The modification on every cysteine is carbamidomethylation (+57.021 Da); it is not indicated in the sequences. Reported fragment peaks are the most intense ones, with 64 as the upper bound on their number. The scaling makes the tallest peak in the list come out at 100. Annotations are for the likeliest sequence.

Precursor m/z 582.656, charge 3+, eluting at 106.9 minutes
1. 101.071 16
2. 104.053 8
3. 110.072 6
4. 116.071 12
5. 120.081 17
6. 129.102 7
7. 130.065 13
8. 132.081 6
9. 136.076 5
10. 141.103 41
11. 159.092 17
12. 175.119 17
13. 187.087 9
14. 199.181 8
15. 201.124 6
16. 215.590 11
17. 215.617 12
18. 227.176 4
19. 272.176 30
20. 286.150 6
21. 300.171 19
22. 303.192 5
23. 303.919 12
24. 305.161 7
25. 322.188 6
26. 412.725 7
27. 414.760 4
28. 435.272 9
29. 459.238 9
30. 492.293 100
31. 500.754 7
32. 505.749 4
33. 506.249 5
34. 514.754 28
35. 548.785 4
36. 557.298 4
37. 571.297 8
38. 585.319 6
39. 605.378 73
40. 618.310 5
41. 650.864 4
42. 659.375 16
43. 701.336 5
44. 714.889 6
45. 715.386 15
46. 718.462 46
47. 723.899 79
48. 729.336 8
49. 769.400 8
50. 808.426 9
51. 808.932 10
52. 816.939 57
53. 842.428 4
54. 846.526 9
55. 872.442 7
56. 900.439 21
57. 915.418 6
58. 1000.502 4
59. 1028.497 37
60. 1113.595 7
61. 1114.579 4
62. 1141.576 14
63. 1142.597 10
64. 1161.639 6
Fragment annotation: 175.119 -> y1, 322.188 -> y2, 435.272 -> y3, 492.293 -> y4, 605.378 -> y5, 303.192 -> y5++, 718.462 -> y6, 846.526 -> y7, 1161.639 -> y10, 659.375 -> y11++, 723.899 -> y12++, 816.939 -> y13++, 300.171 -> b2, 585.319 -> b4, 769.400 -> b6, 900.439 -> b7, 1028.497 -> b8, 514.754 -> b8++, 1141.576 -> b9, 571.297 -> b9++, 305.161 -> y2-NH3, 650.864 -> y11-NH3++, 714.889 -> y12-H2O++, 715.386 -> y12-NH3++, 808.426 -> y13-NH3++, 505.749 -> b8-H2O++, 272.176 -> a2, 872.442 -> a7, 1000.502 -> a8, 1113.595 -> a9, 199.181 -> internal LL-CO, 227.176 -> internal LL, 286.150 -> internal ER, 101.071 -> immonium Q, 104.053 -> immonium M, 120.081 -> immonium F, 159.092 -> immonium W, 506.249 -> b8-H2O++ isotope, 808.932 -> y13-NH3++ isotope
Match: LWERPSMQLLGLFR
Match confidence: 99%
Modifications: none | Molecular formula: C81H128N22O19S | Matched intensity: 77% | Backbone bonds with an ion: 12 of 13 | Protein match: Telomerase protein component 1 (Tep1, P97499) | Protein positions: 2581-2594 | Observed mass: 1744.946 Da

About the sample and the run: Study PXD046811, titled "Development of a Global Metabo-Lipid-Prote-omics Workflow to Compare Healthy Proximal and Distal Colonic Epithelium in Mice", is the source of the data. The sample was taken from Mus musculus. The digestion used trypsin. Spectra were recorded on Q Exactive HF-X using HCD fragmentation.